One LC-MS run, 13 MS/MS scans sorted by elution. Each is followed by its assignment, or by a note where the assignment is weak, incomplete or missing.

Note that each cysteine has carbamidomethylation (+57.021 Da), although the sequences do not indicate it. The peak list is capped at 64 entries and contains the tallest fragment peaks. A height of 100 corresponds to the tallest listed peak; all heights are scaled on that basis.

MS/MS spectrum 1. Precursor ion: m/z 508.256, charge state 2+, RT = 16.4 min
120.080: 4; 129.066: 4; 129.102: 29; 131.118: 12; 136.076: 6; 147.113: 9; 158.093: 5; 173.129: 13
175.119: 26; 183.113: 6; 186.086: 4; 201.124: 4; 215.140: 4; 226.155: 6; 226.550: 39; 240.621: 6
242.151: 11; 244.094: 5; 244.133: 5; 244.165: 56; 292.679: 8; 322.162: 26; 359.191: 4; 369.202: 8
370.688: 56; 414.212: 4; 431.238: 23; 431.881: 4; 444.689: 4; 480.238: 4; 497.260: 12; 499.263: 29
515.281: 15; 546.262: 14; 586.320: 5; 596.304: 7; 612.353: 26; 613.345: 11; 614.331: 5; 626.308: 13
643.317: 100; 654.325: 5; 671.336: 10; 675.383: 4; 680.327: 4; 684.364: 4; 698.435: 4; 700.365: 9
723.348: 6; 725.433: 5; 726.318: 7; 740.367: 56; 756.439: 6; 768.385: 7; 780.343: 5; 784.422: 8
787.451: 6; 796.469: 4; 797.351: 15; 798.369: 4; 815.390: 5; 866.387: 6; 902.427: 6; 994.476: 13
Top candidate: LSDNAGVDPK
Conf.: very high
Molecular formula: C42H70N12O17
Backbone bonds with an ion: 8 of 9
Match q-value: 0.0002
Explained peaks: 129.102 -> y1-H2O, 147.113 -> y1, 173.129 -> a2, 183.113 -> b2-H2O, 201.124 -> b2, 226.155 -> y2-H2O, 244.165 -> y2, 359.191 -> y3, 515.281 -> y5, 586.320 -> y6, 700.365 -> y7, 798.369 -> y8-NH3, 815.390 -> y8, 902.427 -> y9
Probably mixed in: GGRVEIIANDQGHR/3 at m/z 507.93, with 175.119 -> y1, 369.202 -> y3, 497.260 -> y4, 499.263 -> b5, 725.433 -> b7, 796.469 -> b8

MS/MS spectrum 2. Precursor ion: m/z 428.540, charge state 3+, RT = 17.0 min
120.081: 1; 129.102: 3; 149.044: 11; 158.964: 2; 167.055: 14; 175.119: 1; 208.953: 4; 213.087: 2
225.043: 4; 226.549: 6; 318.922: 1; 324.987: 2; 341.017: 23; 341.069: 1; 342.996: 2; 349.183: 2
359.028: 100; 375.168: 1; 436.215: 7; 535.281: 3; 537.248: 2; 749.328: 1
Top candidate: M[Oxidation]KFNPDVSSSR
Conf.: high
Molecular formula: C53H86N16O19S
Backbone bonds with an ion: 5 of 10
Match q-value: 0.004
Protein: KOW domain-containing protein (FOMPIDRAFT_1154752, S8G7B9)
Explained peaks: 120.081 -> imm F, 175.119 -> y1, 349.183 -> y3, 375.168 -> b6++, 436.215 -> y4, 535.281 -> y5, 537.248 -> b4, 749.328 -> b6

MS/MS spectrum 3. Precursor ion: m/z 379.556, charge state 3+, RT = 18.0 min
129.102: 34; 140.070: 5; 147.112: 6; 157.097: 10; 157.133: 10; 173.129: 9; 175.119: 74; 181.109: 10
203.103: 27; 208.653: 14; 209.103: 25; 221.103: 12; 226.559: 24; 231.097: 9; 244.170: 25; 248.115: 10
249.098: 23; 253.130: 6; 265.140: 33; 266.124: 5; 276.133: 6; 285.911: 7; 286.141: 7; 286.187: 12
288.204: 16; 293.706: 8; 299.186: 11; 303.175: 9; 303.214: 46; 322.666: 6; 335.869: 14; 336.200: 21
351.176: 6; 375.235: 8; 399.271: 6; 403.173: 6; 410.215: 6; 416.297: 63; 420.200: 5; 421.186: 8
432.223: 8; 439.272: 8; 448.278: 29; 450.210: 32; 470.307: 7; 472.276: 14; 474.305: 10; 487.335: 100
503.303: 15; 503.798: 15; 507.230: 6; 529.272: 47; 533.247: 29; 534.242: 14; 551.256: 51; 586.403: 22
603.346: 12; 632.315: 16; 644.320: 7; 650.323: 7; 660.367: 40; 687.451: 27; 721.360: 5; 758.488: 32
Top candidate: [Acetyl]-AQHATVALKR
Conf.: very high
Molecular formula: C49H85N17O14
Backbone bonds with an ion: 8 of 9
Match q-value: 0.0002
Protein: NADP-dependent oxidoreductase domain-containing protein (FOMPIDRAFT_1023202, S8FJB3)
Explained peaks: 175.119 -> y1, 181.109 -> int HA-CO, 208.653 -> y3++, 209.103 -> int HA, 244.170 -> y4++, 266.124 -> int QH, 276.133 -> b5++, 286.187 -> y2-NH3, 293.706 -> y5++, 299.186 -> y8+++, 303.214 -> y2, 351.176 -> a3, 399.271 -> y3-NH3, 416.297 -> y3, 439.272 -> y8-H2O++, 448.278 -> y8++, 450.210 -> b4, 470.307 -> y4-NH3, 487.335 -> y4, 503.303 -> y9-H2O++, 503.798 -> y9-NH3++, 533.247 -> b5-H2O, 551.256 -> b5, 586.403 -> y5, 632.315 -> b6-H2O, 650.323 -> b6, 687.451 -> y6, 721.360 -> b7, 758.488 -> y7

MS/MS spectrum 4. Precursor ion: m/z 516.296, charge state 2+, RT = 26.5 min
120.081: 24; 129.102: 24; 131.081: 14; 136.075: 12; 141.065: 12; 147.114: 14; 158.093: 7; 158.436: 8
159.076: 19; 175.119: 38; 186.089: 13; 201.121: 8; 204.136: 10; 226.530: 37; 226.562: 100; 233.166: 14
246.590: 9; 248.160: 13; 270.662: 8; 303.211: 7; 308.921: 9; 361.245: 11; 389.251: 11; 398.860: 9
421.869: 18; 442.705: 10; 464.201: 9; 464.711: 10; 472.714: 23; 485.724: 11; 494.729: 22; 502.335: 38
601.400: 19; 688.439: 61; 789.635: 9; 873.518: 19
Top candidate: GTGQSVILTR
Conf.: very high
Molecular formula: C43H78N14O15
Backbone bonds with an ion: 6 of 9
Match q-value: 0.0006
Protein: Association with the SNF1 complex (ASC) domain-containing protein (FOMPIDRAFT_1111732, S8G492)
Explained peaks: 131.081 -> a2, 141.065 -> b2-H2O, 158.093 -> y1-NH3, 159.076 -> b2, 175.119 -> y1, 389.251 -> y3, 502.335 -> y4, 601.400 -> y5, 688.439 -> y6, 873.518 -> y8

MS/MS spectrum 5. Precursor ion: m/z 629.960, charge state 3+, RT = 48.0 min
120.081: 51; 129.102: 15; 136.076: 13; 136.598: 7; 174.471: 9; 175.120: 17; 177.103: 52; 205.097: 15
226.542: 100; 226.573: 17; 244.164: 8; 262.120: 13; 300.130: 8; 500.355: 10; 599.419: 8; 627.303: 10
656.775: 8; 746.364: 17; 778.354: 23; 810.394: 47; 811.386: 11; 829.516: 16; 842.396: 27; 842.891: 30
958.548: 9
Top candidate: GFGASNTEGRDVVEM[Oxidation]FR
Conf.: high
Molecular formula: C79H122N24O28S
Backbone bonds with an ion: 4 of 16
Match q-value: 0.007
Protein: Phosphotransferase (FOMPIDRAFT_1023050, S8EAM8)
Explained peaks: 120.081 -> imm F, 175.120 -> y1, 177.103 -> a2, 205.097 -> b2, 262.120 -> b3, 627.303 -> y10++, 810.394 -> y15-CH4SO++, 842.396 -> y15++, 842.891 -> y15++ isotope

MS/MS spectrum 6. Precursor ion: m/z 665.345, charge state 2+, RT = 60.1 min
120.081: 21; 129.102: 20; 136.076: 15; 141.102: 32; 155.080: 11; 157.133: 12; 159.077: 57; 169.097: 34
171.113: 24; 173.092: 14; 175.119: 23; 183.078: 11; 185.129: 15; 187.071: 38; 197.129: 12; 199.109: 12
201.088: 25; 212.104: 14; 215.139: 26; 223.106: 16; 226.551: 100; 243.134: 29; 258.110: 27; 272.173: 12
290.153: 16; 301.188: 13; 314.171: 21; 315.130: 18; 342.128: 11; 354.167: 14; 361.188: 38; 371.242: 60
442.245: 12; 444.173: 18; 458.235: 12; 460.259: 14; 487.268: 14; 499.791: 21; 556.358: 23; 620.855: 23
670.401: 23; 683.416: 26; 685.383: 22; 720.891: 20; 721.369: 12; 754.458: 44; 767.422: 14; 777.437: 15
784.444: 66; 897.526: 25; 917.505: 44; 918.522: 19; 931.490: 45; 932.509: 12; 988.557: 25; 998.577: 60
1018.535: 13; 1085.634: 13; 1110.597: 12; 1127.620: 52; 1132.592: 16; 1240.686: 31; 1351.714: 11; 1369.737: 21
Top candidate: DEPAYAAVQLPR
Conf.: high
Molecular formula: C59H92N16O19
Backbone bonds with an ion: 6 of 11
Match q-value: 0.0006
Protein: Piwi domain-containing protein (FOMPIDRAFT_1026619, S8DHV9)
Explained peaks: 136.076 -> imm Y, 175.119 -> y1, 272.173 -> y2, 342.128 -> b3, 683.416 -> y6, 754.458 -> y7, 917.505 -> y8, 988.557 -> y9

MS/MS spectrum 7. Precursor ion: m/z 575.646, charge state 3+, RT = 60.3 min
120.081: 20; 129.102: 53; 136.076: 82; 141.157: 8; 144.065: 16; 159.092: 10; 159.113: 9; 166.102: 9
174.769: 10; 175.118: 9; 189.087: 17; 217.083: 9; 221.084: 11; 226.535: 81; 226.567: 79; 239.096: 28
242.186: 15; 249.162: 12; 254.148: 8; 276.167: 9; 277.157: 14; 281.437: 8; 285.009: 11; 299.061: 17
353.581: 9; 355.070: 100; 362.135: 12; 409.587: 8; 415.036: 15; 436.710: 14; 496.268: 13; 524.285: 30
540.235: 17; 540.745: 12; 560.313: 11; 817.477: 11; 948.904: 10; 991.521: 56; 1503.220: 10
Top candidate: DTYILKPSSPVTFTR
Conf.: high
Molecular formula: C79H125N19O24
Backbone bonds with an ion: 6 of 14
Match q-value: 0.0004
Protein: Endoplasmic reticulum Ca-transporting P-type ATPase (FOMPIDRAFT_162650, S8E5Z6)
Explained peaks: 120.081 -> imm F, 136.076 -> imm Y, 175.118 -> y1, 189.087 -> a2, 217.083 -> b2, 276.167 -> y2, 362.135 -> b3-H2O, 496.268 -> y9++, 524.285 -> y4, 560.313 -> y10++, 991.521 -> y9

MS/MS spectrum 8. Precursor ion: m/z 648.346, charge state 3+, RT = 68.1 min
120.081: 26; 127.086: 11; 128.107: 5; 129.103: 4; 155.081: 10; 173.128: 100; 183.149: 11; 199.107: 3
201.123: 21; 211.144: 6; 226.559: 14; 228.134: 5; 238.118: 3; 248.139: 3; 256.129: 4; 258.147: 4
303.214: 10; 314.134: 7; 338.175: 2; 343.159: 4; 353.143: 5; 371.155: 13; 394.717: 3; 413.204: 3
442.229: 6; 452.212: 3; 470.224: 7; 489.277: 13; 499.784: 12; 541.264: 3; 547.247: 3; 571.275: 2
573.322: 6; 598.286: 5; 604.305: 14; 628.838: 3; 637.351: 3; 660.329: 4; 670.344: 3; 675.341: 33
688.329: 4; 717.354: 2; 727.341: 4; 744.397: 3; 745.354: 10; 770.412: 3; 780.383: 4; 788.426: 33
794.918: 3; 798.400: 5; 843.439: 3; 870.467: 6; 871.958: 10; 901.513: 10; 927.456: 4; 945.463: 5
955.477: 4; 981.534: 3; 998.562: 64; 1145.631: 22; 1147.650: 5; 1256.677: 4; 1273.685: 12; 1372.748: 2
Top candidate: GEIALRLAESDLEQDRK
Conf.: low
Explained peaks: 129.103 -> y1-H2O, 303.214 -> y2, 338.175 -> y5++, 394.717 -> y6++, 675.341 -> y5, 770.412 -> y6-H2O, 788.426 -> y6, 870.467 -> y15-NH3++

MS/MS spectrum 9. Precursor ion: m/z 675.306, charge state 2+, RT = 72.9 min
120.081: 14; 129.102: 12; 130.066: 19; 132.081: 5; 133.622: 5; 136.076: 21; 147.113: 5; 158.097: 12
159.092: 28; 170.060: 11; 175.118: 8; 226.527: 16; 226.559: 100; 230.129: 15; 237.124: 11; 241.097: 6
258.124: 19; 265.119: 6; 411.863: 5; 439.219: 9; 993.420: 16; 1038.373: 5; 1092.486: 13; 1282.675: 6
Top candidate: WAVYDFEYEK
Conf.: high
Molecular formula: C66H84N12O19
Backbone bonds with an ion: 4 of 9
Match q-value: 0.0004
Explained peaks: 120.081 -> imm F, 129.102 -> y1-H2O, 136.076 -> imm Y, 147.113 -> y1, 159.092 -> imm W, 230.129 -> a2, 258.124 -> b2, 439.219 -> y3, 993.420 -> y7, 1092.486 -> y8

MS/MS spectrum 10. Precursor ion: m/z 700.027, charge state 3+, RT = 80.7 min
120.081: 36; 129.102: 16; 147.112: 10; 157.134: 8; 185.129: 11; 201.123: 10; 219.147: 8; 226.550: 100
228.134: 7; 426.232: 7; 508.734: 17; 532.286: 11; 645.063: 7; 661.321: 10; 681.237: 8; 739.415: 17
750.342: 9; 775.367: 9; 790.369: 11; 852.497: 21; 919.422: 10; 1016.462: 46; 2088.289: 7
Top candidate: LLHFDIIMVPEEESQAAR
Conf.: high
Molecular formula: C93H148N24O29S
Backbone bonds with an ion: 7 of 17
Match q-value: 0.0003
Protein: Intradiol ring-cleavage dioxygenases domain-containing protein (FOMPIDRAFT_1153495, S8DN30)
Explained peaks: 120.081 -> imm F, 508.734 -> y9++, 532.286 -> y5, 661.321 -> y6, 739.415 -> b6, 790.369 -> y7, 852.497 -> b7, 919.422 -> y8, 1016.462 -> y9

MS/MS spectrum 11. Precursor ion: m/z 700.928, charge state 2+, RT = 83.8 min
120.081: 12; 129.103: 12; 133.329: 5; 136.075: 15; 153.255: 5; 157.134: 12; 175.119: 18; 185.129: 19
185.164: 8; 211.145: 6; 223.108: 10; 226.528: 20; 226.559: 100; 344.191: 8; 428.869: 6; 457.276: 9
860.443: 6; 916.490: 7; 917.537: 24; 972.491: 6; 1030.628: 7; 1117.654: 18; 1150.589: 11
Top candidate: AIVSLSLTNTLLR
Conf.: high
Molecular formula: C62H113N17O19
Backbone bonds with an ion: 5 of 12
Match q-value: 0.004
Protein: F-box domain-containing protein (FOMPIDRAFT_151623, S8DT08)
Explained peaks: 157.134 -> a2, 175.119 -> y1, 185.129 -> b2, 917.537 -> y8, 1030.628 -> y9, 1117.654 -> y10

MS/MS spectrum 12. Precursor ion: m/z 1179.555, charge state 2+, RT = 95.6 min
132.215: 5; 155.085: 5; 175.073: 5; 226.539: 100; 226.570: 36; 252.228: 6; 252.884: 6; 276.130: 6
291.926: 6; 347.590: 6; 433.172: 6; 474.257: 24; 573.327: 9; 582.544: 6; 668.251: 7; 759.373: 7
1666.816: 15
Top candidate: QFDSVDPYYELLEADVPTEK
Conf.: low
Explained peaks: 276.130 -> b2, 474.257 -> y4, 573.327 -> y5, 1666.816 -> y14

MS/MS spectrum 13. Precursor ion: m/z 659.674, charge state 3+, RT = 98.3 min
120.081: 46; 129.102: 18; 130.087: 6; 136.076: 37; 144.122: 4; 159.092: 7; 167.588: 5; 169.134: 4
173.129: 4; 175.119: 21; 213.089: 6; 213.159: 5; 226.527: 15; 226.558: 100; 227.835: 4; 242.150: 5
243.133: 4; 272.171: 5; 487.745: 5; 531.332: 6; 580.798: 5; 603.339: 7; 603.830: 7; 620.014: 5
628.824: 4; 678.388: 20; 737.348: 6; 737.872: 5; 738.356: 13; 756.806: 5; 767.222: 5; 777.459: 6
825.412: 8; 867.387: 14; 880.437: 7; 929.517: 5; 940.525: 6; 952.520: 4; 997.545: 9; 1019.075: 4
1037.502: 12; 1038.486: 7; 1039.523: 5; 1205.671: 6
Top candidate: THVDVDAELGYVFAAITR
Conf.: high
Molecular formula: C89H137N23O28
Backbone bonds with an ion: 8 of 17
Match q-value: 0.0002
Protein: Uroporphyrinogen decarboxylase (FOMPIDRAFT_1028863, S8EDV0)
Explained peaks: 120.081 -> imm F, 136.076 -> imm Y, 175.119 -> y1, 531.332 -> y5, 678.388 -> y6, 738.356 -> b7, 777.459 -> y7, 867.387 -> b8, 940.525 -> y8, 997.545 -> y9, 1037.502 -> b10

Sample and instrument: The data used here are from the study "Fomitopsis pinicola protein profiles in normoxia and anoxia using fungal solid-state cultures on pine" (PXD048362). The biological source of the sample is Fomitopsis pinicola. Proteins run briefly into SDS-PAGE, excised as a single band, trypsin digested; peptides analysed by LC-MS/MS on an Orbitrap (Q-Exactive HF / Exploris 480). Proteolysis was carried out with trypsin. Measured on Orbitrap Exploris 480.